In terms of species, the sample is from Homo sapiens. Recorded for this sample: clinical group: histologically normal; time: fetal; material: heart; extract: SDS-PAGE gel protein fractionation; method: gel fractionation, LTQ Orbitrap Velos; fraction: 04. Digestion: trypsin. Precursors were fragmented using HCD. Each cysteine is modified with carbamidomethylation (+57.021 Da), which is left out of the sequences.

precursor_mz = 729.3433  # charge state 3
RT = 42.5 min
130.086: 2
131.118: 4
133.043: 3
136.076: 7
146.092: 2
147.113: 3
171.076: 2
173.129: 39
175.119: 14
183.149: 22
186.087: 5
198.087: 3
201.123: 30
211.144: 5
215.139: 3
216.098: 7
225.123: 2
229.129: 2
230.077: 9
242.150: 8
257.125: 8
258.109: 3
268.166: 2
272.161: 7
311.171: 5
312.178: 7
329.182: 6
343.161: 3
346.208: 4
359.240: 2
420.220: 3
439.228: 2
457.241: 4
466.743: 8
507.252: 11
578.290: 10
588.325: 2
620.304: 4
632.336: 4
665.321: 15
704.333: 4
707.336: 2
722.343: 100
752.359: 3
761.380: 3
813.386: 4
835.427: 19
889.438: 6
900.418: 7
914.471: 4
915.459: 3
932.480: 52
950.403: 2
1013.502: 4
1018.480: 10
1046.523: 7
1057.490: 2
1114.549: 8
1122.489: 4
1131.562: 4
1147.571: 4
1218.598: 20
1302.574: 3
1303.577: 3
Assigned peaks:
- 175.119: y1 +R
- 420.220: y4 +SSA
- 507.252: y5 +S
- 578.290: y6 +A
- 665.321: y7 +S
- 722.343: y8 +G
- 835.427: y9 +I
- 932.480: y10 +P
- 466.743: y10^2+
- 1046.523: y11 +N
- 1147.571: y12 +T
- 1218.598: y13 +A
- 201.123: b2 +SL
- 272.161: b3 +A
- 329.182: b4 +G
- 457.241: b5 +Q
- 620.304: b6 +Y
- 707.336: b7 +S
- 229.129: y2-17
- 704.333: y8-18
- 914.471: y10-18
- 915.459: y10-17
- 311.171: b4-18
- 439.228: b5-18
- 950.403: b9-18
- 1122.489: b11-18
- 173.129: a2
- 183.149: int. PI-28
- 186.087: int. GQ
- 198.087: int. TN-18
- 211.144: int. PI
- 216.098: int. TN
- 242.150: int. LAG
- 257.125: int. AGQ
- 268.166: int. PIG
- 133.043: C(cam) immonium
- 136.076: Y immonium
Leading candidate: SLAGQYSCTATNPIGSASSSAR
Match probability: 0.99
Next best: none
PTMs: only the fixed ones; Formula: C88H144N28O35S; Precursor mass error: +0.5 ppm; Share of listed intensity explained: 80%; Cleavages seen: 17 of 21; From protein: Titin (TTN, Q8WZ42); Precursor neutral mass: 2185.008 Da; Residues the ladder does not order: S1-L2, C8-T9, S19-A21